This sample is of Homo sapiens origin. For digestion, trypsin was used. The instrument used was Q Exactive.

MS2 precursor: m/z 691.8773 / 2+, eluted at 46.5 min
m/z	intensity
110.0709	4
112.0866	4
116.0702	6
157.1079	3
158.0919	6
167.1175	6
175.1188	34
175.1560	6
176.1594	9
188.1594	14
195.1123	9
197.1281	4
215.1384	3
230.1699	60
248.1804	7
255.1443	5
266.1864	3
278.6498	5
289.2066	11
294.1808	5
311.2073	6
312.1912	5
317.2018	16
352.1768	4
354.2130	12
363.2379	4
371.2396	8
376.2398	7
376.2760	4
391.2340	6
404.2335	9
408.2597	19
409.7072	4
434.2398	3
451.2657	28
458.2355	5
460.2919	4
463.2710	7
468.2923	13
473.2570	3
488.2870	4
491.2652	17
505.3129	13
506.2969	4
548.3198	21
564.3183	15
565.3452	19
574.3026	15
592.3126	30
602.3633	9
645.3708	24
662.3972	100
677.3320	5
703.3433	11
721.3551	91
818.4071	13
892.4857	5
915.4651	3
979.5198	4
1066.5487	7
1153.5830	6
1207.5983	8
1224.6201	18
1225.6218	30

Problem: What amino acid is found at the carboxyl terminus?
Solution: Residue: arginine (R).

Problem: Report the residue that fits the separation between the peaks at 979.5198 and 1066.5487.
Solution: Gap of 87.0289 observed, consistent with residue mass 87.0320 for serine (S).

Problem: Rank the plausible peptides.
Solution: [+229.1629]-SSSTEPPPPVR (prob. 99%)

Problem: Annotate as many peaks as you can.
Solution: y1 +R = 175.1188; y3 +PV = 371.2396; y4 +P = 468.2923; y5 +P = 565.3452; y6 +P = 662.3972; y8 +TE = 892.4857; y9 +S = 979.5198; y10 +S = 1066.5487; b1 +[+229.1629]-S = 317.2018; b2 +S = 404.2335; b3 +S = 491.2652; b4 +T = 592.3126; b5 +E = 721.3551; b6 +P = 818.4071; b7 +P = 915.4651; y1-H2O = 157.1079; y1-NH3 = 158.0919; y3-NH3 = 354.2130; y4-NH3 = 451.2657; y5-NH3 = 548.3198; y6-NH3 = 645.3708; b3-H2O = 473.2570; b4-H2O = 574.3026; b5-H2O = 703.3433; a1 = 289.2066; a2 = 376.2398; a3 = 463.2710; a4 = 564.3183; internal PP-CO = 167.1175; internal PP = 195.1123; internal PV = 197.1281; internal PPV = 294.1808; internal PPPV = 391.2340; internal PPPPV = 488.2870; imm R-NH3 = 112.0866; cleaved tag = 230.1699

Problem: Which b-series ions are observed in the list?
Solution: b1, b2, b3, b4, b5, b6 and b7.

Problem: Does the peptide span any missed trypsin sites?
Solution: Zero missed sites.

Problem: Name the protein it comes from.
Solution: Cleavage and polyadenylation specificity factor subunit 7 (CPSF7, Q8N684), residues 46 to 56.